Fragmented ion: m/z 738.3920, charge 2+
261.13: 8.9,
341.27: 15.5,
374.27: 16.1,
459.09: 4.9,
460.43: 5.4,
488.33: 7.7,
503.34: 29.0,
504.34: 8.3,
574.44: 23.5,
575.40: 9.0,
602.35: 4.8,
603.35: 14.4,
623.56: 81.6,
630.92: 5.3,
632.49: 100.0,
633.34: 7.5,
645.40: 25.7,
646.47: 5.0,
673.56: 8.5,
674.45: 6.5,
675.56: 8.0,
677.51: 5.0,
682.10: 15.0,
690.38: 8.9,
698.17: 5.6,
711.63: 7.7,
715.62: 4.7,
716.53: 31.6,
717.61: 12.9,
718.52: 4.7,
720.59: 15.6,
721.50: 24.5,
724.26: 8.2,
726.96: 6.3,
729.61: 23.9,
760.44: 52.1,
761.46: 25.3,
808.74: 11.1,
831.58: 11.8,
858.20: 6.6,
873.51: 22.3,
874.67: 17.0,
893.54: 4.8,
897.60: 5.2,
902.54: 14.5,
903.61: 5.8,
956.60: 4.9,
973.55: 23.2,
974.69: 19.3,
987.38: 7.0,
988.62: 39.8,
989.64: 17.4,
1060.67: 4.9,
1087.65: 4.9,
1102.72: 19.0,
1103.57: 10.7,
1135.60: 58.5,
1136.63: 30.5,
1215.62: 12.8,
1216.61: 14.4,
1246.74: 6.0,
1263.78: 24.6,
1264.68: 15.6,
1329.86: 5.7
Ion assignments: 261.13 y2+, 341.27 b3+, 374.27 y3+, 460.43 a4+, 488.33 b4+, 503.34 y4+, 504.34 y4+ M+1, 574.44 y5+, 603.35 b5+, 623.56 y11-H2O++, 632.49 y11++, 645.40 y6+, 646.47 y6+ M+1, 682.10 y12++, 716.53 b6+, 717.61 b6+ M+1, 729.61 prec-H2O++, 760.44 y7+, 761.46 y7+ M+1, 831.58 b7+, 873.51 y8+, 902.54 b8+, 903.61 b8+ M+1, 956.60 b9-NH3+, 973.55 b9+, 988.62 y9+, 989.64 y9+ M+1, 1102.72 b10+, 1103.57 b10+ M+1, 1135.60 y10+, 1136.63 y10+ M+1, 1215.62 b11+, 1246.74 y11-NH3+, 1263.78 y11+, 1264.68 y11+ M+1, 1329.86 b12+
Hits:
1. IVQFDIDAAEINK | confident, 99%
Elemental formula: C66H106N16O22 | Error: +1.8 ppm | Matched intensity: 77% | Backbone bonds with an ion: 12 of 12 | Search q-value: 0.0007 | Protein: Acetolactate synthase (SAMN02745229_00035, A0A1M5PNS0) | Taxon: Butyrivibrio fibrisolvens | Measured neutral mass: 1474.769 Da

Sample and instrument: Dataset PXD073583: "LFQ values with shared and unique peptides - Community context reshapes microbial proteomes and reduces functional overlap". Sample details: medium: YCFA medium. Digestion protease: trypsin. Fragmented by CID. The fragment scans are low resolution (about ±0.5 m/z).